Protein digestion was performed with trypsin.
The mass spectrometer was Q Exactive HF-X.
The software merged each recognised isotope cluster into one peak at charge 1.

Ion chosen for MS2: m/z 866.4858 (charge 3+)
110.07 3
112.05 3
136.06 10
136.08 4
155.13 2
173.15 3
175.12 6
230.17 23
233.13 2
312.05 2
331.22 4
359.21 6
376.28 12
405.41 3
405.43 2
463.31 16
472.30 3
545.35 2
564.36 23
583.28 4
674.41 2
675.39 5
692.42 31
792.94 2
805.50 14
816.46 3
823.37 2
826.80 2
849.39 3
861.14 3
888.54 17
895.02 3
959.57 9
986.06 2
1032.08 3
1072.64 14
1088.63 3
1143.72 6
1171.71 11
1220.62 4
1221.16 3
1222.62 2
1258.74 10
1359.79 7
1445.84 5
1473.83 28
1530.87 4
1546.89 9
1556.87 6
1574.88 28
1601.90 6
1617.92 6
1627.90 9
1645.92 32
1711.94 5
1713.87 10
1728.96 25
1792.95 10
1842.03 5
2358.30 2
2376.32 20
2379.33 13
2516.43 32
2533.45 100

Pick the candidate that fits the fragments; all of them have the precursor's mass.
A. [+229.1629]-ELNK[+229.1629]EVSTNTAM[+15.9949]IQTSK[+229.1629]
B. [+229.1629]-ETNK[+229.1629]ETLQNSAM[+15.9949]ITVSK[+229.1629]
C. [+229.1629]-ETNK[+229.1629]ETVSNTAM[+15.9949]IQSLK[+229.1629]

[+229.1629]-ELNK[+229.1629]EVSTNTAM[+15.9949]IQTSK[+229.1629], labeled A.

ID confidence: 0.99
Peak identities:
230.17,whole tag
331.22,a1
359.21,b1
376.28,y1
463.31,y2
472.30,b2
564.36,y3
674.41,y4-H2O
675.39,y4-NH3
692.42,y4
805.50,y5
888.54,y6-CH4SO
959.57,y7-CH4SO
1072.64,b5
1143.72,a6
1171.71,b6
1258.74,b7
1359.79,b8
1445.84,a9
1473.83,b9
1546.89,a10
1556.87,b10-H2O
1574.88,b10
1617.92,a11
1627.90,b11-H2O
1645.92,b11
1728.96,b12-CH4SO
1792.95,b12
1842.03,b13-CH4SO